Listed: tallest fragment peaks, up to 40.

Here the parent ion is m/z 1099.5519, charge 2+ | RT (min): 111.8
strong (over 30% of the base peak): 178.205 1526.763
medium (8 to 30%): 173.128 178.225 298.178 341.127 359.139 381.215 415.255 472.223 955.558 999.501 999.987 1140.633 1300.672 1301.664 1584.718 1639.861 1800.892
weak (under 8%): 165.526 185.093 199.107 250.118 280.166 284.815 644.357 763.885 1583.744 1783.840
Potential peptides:
#1 SLPTC[Carbamidomethyl]LPEC[Carbamidomethyl]GQPSRSLPSLV (prob. 90%)
Chemical formula: C93H156N26O31S2
Calculated monoisotopic mass: 2197.0871 Da
Precursor error: +1.0 ppm
Share of listed intensity explained: 74%
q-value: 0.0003
From protein: Mannan-binding lectin serine protease 1 (MASP1, F7HR39)
Species: Macaca mulatta
Peptide ends: one end was not made by the enzyme
What each peak is: 415.255 = y_4+, 955.558 = y_9+, 1140.633 = y_11+, 1300.672 = y_12+, 1526.763 = y_14+, 763.885 = y_14++, 1639.861 = y_15+, 999.501 = y_18++, 298.178 = b_3+, 1583.744 = b_14+, 1783.840 = b_16+, 280.166 = b_3-H2O+, 381.215 = b_4-H2O+, 173.128 = a_2+, 185.093 = internal-PS, 199.107 = internal-PT, 341.127 = internal-PTC[Carbamidomethyl]-H2O, 359.139 = internal-PTC[Carbamidomethyl], 472.223 = internal-LPTC[Carbamidomethyl], 1301.664 = y_12+ isotope

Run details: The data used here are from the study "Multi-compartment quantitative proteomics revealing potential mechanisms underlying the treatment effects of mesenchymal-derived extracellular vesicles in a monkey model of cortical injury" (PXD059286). Sample source (organism): Macaca mulatta. Recorded for this sample: material: depleted plasma; health: cortical injury of primary motor cortex; time: 14 days after injury (before second infusion). The digestion used trypsin. Fragmentation: HCD; instrument: Orbitrap Fusion Lumos.